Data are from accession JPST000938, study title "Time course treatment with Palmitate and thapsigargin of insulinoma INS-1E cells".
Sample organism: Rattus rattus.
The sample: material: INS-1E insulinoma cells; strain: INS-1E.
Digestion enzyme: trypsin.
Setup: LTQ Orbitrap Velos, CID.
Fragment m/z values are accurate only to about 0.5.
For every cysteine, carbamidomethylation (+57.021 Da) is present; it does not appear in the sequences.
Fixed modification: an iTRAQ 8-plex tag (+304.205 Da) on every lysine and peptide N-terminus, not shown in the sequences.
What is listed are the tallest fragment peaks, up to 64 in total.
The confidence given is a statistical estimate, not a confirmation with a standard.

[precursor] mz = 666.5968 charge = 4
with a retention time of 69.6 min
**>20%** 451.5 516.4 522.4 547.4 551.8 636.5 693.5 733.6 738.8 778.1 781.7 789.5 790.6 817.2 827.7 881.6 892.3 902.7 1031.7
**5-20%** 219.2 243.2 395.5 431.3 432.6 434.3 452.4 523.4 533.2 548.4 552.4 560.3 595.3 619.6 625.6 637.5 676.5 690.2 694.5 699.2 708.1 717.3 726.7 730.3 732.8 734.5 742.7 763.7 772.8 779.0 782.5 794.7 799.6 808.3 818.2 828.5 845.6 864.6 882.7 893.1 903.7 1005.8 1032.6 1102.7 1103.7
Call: ELLELEAM[Oxidation]SM[Oxidation]AVESTGNAK (confidence 99%)
Modifications: oxidation on M8 and oxidation on M10; Monoisotopic mass: 2662.3655 Da; Precursor error: -2.8 ppm; Intensity explained: 74%; Backbone bonds with an ion: 15 of 18; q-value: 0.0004; Stretches of unproven order: L3-E4, S9-M10, S14-T15
Annotated peaks:
b1+: 434.3
y1+: 451.5
y1+ isotope: 452.4
b6++: 516.4
y2+: 522.4
y2+ isotope: 523.4
b2+: 547.4
b2+ isotope: 548.4
b8++: 625.6
y3+: 636.5
y3+ isotope: 637.5
y4-NH3+: 676.5
y4+: 693.5
y4+ isotope: 694.5
y11++: 708.1
b10-H2O++: 733.6
b10++: 742.7
b11++: 778.1
y12++: 781.7
b4+: 789.5
b4+ isotope: 790.6
y13++: 817.2
b12++: 827.7
y6-NH3+: 864.6
y6+ or y14++: 881.6
b13++: 892.3
b5+: 902.7
b5+ isotope: 903.7
b16-H2O++: 1005.8
b6+: 1031.7
b6+ isotope: 1032.6
b7+: 1102.7
b7+ isotope: 1103.7